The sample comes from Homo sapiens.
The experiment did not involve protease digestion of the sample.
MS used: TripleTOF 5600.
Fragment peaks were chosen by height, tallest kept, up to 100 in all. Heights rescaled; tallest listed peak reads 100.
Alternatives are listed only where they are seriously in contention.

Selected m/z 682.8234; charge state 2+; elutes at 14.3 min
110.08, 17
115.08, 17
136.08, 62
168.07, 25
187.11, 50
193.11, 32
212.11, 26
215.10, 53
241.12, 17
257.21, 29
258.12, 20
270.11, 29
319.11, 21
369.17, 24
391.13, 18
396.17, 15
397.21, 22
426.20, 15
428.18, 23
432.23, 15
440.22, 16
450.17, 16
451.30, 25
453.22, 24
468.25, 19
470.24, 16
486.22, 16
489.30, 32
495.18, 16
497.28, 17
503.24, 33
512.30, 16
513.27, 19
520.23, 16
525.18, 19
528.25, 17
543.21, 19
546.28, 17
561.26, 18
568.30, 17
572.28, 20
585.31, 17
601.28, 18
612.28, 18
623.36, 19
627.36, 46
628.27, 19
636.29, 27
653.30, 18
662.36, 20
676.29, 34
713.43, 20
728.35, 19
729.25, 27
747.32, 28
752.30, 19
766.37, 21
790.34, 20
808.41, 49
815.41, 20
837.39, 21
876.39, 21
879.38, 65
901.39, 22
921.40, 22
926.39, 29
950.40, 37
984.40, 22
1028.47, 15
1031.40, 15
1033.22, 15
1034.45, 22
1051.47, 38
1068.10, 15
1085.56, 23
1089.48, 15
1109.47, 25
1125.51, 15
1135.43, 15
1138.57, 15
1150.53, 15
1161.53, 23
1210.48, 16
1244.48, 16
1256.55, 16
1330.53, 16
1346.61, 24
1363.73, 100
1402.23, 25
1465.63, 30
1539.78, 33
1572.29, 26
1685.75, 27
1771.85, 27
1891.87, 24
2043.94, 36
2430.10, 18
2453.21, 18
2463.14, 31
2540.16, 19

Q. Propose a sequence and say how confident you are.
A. DVVTAAGDM[+15.9949]LKDN
Confidence: 99%
Also possible: none

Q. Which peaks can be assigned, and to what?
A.
187.11: a2
215.10: b2
396.17: y7-NH3(2+)
397.21: b4-H2O
468.25: b5-H2O
636.29: y5
790.34: y7-H2O
876.39: b9
879.38: y8
950.40: y9
1034.45: y10-NH3
1051.47: y10
1150.53: y11

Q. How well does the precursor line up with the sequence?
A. With a calculated m/z of 682.8217, the error comes to +2.4 ppm.